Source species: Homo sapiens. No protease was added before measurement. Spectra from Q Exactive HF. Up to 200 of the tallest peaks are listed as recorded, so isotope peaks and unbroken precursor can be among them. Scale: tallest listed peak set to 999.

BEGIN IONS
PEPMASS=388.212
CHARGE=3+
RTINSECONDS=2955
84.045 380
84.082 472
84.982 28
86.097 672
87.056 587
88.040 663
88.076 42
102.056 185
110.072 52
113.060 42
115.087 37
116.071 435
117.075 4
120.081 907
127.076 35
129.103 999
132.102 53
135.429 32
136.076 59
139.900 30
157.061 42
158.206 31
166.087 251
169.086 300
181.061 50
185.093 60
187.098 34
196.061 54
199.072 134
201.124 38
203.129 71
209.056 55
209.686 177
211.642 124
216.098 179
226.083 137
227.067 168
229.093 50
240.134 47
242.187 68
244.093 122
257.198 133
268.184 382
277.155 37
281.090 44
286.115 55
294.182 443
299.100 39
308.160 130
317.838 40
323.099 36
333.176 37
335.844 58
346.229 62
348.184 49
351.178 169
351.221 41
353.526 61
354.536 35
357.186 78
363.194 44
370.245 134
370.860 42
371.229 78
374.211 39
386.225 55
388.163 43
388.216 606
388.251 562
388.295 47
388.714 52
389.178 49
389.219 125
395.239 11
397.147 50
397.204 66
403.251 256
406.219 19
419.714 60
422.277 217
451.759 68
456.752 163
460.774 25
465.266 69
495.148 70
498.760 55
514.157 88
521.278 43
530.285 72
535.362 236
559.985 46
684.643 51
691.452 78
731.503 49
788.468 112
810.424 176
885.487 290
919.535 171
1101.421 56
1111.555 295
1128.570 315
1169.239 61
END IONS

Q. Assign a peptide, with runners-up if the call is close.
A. NENNGVLKKF, very strong

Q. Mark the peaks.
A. 84.05 -> Imm-E-H2O, 84.08 -> Imm-K-NH3, 86.10 -> Imm-L/I, 87.06 -> a1+, 102.06 -> Imm-E, 120.08 -> Imm-F, 166.09 -> y1+, 203.13 -> y3-NH3++, 211.64 -> y3++, 216.10 -> a2+, 226.08 -> b2-H2O+, 227.07 -> b2-NH3+, 244.09 -> b2+, 268.18 -> y4++, 277.16 -> y2-NH3+, 286.12 -> int NNG, 294.18 -> y2+, 346.23 -> y6++, 388.22 -> precursor+++, 403.25 -> y7++, 422.28 -> y3+, 451.76 -> y8-NH3++, 535.36 -> y4+, 691.45 -> y6+, 788.47 -> y7-NH3+, 919.54 -> y8+

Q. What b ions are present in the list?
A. b2.

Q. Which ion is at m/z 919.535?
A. The peak at m/z 919.535 is y8+: the last 8 residues (NNGVLKKF), charge 1+.

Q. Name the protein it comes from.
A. DDB1- and CUL4-associated factor 8 (DCAF8, Q5TAQ9), residues 367 to 376.

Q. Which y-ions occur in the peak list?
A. y1, y2, y3, y4, y6, y7 and y8.